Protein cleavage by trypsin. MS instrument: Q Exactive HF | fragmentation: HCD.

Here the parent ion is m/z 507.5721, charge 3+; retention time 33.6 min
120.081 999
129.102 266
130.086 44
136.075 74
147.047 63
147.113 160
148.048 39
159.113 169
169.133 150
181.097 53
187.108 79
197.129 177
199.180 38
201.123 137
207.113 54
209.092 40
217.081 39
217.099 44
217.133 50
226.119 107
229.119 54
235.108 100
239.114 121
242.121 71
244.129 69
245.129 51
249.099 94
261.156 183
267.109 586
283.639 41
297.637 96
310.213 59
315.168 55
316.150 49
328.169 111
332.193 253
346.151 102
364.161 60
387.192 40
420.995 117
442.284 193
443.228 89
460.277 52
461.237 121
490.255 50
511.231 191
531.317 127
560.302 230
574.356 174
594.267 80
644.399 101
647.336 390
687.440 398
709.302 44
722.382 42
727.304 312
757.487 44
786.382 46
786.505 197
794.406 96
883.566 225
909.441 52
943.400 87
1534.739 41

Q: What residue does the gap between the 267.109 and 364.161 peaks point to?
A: Observed difference: 97.052. Matching residue: proline (P). Residue mass: 97.053.

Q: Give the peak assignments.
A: 120.08 [immonium F], 129.10 [y(1)-H2O], 130.09 [y(1)-NH3], 147.11 [y(1)], 159.11 [internal-SV-CO], 187.11 [internal-SV], 201.12 [internal-VE-CO], 207.11 [internal-FS-CO], 217.08 [internal-TD], 217.10 [internal-FS-H2O], 217.13 [internal-PF-CO], 229.12 [internal-VE], 235.11 [internal-FS], 239.11 [a(2)], 244.13 [y(2)-NH3], 245.13 [internal-PF], 249.10 [b(2)-H2O], 261.16 [y(2)], 267.11 [b(2)], 297.64 [b(5)-H2O^2+], 315.17 [y(3)-NH3], 316.15 [internal-SVE], 332.19 [y(3)], 346.15 [b(3)-H2O], 364.16 [b(3)], 443.23 [y(4)-H2O], 461.24 [y(4)], 511.23 [b(4)], 560.30 [y(5)], 594.27 [b(5)-H2O], 647.34 [y(6)], 709.30 [b(6)-H2O], 727.30 [b(6)], 794.41 [y(7)], 909.44 [y(8)], 943.40 [b(8)-H2O]

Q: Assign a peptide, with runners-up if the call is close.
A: {"HEPFTDFSVEANK": "firm"}

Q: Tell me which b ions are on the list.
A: b2, b3, b4 and b6.

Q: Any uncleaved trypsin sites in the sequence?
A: Missed sites: 0.